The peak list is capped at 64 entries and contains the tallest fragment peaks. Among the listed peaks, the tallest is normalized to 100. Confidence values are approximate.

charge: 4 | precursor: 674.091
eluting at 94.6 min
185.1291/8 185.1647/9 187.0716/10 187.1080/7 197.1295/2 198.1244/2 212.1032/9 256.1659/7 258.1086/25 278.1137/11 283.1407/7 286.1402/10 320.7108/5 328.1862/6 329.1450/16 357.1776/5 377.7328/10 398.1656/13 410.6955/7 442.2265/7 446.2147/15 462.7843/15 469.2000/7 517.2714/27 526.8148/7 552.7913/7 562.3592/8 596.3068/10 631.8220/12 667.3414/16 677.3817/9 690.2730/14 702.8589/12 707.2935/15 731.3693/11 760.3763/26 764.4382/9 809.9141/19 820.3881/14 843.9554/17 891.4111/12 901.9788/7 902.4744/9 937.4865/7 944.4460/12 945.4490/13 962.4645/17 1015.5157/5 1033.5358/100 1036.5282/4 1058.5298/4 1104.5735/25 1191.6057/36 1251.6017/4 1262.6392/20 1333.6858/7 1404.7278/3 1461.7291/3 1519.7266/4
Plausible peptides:
#1 YNTAADALAALVDAAASAPQMDVSKTK (firm)
Modifications: none | Formula: C115H189N31O41S | Monoisotopic mass: 2692.3378 Da | Intensity explained: 78% | Cleavages seen: 15 of 26 | From protein: Nuclear receptor corepressor 1 (Ncor1, Q60974) | Residues: 1830-1856 | Species: Mus musculus | Neutral mass: 2692.335 Da | Residues whose order the peaks leave open: Y1-N2, T3-A7, P19-M21, V23-K27
Peak identities:
562.3592	y5
677.3817	y6
1033.5358	y9
517.2714	y9++
1104.5735	y10
552.7913	y10++
1191.6057	y11
596.3068	y11++
1262.6392	y12
631.8220	y12++
1333.6858	y13
667.3414	y13++
1404.7278	y14
702.8589	y14++
1519.7266	y15
760.3763	y15++
809.9141	y16++
901.9788	y18++
937.4865	y19++
278.1137	b2
707.2935	b7
820.3881	b8
891.4111	b9
962.4645	b10
1015.5157	y9-H2O
690.2730	b7-NH3
944.4460	b10-H2O
945.4490	b10-NH3
1058.5298	b11-NH3
185.1291	internal-AL
187.0716	internal-AD
187.1080	internal-VS
256.1659	internal-ALA
258.1086	internal-AAD
286.1402	internal-VDA
328.1862	internal-LVD
329.1450	internal-AADA
357.1776	internal-VDAA
902.4744	y18++ isotope

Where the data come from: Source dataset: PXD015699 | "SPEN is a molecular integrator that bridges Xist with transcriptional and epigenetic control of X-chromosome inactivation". The sample comes from Mus musculus. Conditions of this sample: material: nuclear extract; extract: GFP-trap immunoprecipitate. Cleaved with trypsin. MS2 spectra: HCD, acquired on Q Exactive HF-X.